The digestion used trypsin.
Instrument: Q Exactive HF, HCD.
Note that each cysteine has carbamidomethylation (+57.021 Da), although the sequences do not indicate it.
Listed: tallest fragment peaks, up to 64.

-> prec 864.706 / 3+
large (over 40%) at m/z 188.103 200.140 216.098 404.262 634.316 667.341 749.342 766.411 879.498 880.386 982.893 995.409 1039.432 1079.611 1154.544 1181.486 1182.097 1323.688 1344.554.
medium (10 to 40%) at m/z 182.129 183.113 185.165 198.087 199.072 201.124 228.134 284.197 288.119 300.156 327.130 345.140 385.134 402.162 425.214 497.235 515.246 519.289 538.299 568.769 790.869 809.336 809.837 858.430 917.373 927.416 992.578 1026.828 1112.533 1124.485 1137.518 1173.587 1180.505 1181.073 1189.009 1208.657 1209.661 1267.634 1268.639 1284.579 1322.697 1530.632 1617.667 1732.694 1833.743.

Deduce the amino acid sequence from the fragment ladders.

The precursor at m/z 864.706, charge 3+, has a neutral mass of 2591.096 Da.

y series | from C-terminus | start H2O + H+ (19.018):
y(n) 404.262: +385.244 = residues not identified by this step
y(n) 519.289: +115.027 = D
y(n) 634.316: +115.027 = D
y(n) 749.342: +115.026 = possibly D
y(n) 880.386: +131.044 = M
y(n) 995.409: +115.023 = D
y(n) 1181.486: +186.077 = W
y(n) 1344.554: +163.068 = Y
y(n) 1530.632: +186.078 = W
y(n) 1617.667: +87.035 = S
y(n) 1732.694: +115.027 = D
y(n) 1833.743: +101.049 = T
From the last y ion to the intact peptide (MH+): 758.36 = residues not identified by this step

b ions in order from the N-terminus, measured from a proton (1.007):
b2 216.098: +215.091 = a gap, perhaps N + T, or Q + S
b3 345.140: +129.042 = E
b4 402.162: +57.022 = G
b5 515.246: +113.084 = L/I

The complement of y 1833.743 lies 244.12 from b 515.246: a gap, perhaps F + P, or L/I + M

That gives [215.091 Da]EGL[244.12 Da]TDSWYWDM[115.026 Da]DD[385.244 Da]; these steps do not settle the rest. I and L are not distinguished.

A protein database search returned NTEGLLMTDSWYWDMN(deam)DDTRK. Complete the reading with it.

215.091: NT, 215.091 by calculation
244.12: LM, 244.125 by calculation
115.026: N(deam), 115.027 by calculation
385.244: TRK, 385.244 by calculation
Whole peptide: calculated 2591.094 Da, measured 2591.096.

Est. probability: 99%
Fragment matches:
188.103: a2
198.087: b2-H2O
199.072: b2-NH3
216.098: b2
284.197: GLL internal
288.119: TEG internal
300.156: EGL internal
327.130: b3-H2O
345.140: b3
385.134: b4-NH3
402.162: b4
404.262: y3
497.235: b5-H2O
515.246: b5
519.289: y4
634.316: y5
749.342: y6
809.336: y12 2+
809.837: y12 2+ iso1
880.386: y7
917.373: y14 2+
982.893: y15 2+
995.409: y8
1039.432: y16 2+
1124.485: y18 2+
1180.505: y19-NH3 2+
1181.486: y9
1189.009: y19 2+
1344.554: y10
1530.632: y11
1617.667: y12
1732.694: y13
1833.743: y14